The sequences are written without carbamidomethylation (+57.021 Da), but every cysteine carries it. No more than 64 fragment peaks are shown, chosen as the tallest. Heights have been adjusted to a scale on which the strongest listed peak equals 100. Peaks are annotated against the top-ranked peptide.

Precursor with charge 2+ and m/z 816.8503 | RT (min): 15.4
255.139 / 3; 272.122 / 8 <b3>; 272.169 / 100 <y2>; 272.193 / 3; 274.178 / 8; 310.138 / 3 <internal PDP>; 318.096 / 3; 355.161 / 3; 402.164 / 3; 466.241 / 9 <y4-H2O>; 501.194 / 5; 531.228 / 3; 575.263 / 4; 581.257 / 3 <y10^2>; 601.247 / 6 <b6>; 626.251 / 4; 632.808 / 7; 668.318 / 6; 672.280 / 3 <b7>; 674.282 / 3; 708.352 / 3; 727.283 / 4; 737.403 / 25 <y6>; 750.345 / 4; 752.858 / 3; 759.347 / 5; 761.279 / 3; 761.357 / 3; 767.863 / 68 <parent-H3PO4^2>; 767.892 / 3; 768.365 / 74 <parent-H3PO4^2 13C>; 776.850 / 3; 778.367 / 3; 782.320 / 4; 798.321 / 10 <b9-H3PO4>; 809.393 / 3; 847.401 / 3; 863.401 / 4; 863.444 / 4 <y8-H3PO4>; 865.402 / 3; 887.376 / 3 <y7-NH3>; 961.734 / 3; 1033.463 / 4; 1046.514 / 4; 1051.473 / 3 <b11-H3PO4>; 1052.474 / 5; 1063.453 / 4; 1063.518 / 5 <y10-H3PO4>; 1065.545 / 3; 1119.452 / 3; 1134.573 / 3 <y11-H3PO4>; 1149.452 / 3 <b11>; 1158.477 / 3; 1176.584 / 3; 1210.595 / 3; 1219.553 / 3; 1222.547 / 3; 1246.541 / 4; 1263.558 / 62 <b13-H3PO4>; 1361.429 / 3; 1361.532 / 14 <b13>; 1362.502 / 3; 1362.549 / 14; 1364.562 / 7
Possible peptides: {"AEAEAEAGS(ph)PRPDPR": "confident"}
PTMs: phosphorylation on S9
Mass error: -4.9 ppm
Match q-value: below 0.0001
From protein: Epiplakin (EPPK1, P58107)
Residues: 4637-4651
Organism: Homo sapiens
Residues the ladder does not order: A1-A3, E4-A5, G8-S9, P10-R11, P12-D13, P14-R15

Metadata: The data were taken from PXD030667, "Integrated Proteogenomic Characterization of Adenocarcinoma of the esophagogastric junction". Sample source (organism): Homo sapiens. Digestion: trypsin. Instrument of acquisition: autoflex.